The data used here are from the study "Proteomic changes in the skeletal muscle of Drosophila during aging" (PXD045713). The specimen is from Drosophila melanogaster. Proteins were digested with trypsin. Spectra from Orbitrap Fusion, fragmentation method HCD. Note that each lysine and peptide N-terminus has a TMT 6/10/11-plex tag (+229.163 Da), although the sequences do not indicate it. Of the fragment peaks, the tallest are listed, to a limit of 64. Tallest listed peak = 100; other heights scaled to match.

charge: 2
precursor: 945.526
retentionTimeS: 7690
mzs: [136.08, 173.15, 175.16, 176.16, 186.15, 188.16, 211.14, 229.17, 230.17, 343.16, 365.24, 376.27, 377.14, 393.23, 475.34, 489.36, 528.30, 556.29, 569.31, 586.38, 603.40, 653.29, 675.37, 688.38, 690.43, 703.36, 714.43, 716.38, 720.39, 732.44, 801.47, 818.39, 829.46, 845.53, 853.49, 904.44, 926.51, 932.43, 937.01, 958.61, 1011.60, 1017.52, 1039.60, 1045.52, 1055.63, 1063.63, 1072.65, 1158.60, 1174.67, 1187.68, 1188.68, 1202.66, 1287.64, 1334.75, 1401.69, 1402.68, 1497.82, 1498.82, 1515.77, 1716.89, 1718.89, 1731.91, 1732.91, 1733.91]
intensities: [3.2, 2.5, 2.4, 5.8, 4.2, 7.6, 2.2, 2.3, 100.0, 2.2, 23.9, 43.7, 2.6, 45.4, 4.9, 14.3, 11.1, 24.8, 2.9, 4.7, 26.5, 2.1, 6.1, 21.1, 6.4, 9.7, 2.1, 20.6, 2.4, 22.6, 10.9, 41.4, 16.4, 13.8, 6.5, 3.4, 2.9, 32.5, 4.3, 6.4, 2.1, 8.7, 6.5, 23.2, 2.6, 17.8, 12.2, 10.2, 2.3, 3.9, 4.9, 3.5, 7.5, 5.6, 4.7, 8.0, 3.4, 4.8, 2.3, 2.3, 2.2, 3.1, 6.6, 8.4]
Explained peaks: 136.08 is immonium Y, 230.17 is cleaved tag, 343.16 is internal-DNL, 365.24 is a1, 376.27 is y1, 377.14 is internal-FDN, 393.23 is b1, 489.36 is y2, 528.30 is a2, 556.29 is b2, 586.38 is y3-NH3, 603.40 is y3, 675.37 is a3, 703.36 is b3, 714.43 is y4-H2O, 732.44 is y4, 818.39 is b4, 845.53 is y5, 904.44 is a5, 932.43 is b5, 937.01 is prec-NH3^2, 958.61 is y6, 1017.52 is a6, 1045.52 is b6, 1055.63 is y7-NH3, 1072.65 is y7, 1158.60 is b7, 1187.68 is y8, 1188.68 is y8 isotope, 1287.64 is b8, 1334.75 is y9, 1401.69 is b9, 1402.68 is b9 isotope, 1497.82 is y10, 1498.82 is y10 isotope
Proposed sequence: YYFDNLIENLK, probability 99%
Calculated monoisotopic mass: 1889.0340 Da
Share of listed intensity explained: 75%
Bonds covered: 10 of 10
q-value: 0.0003
Order taken from the database: none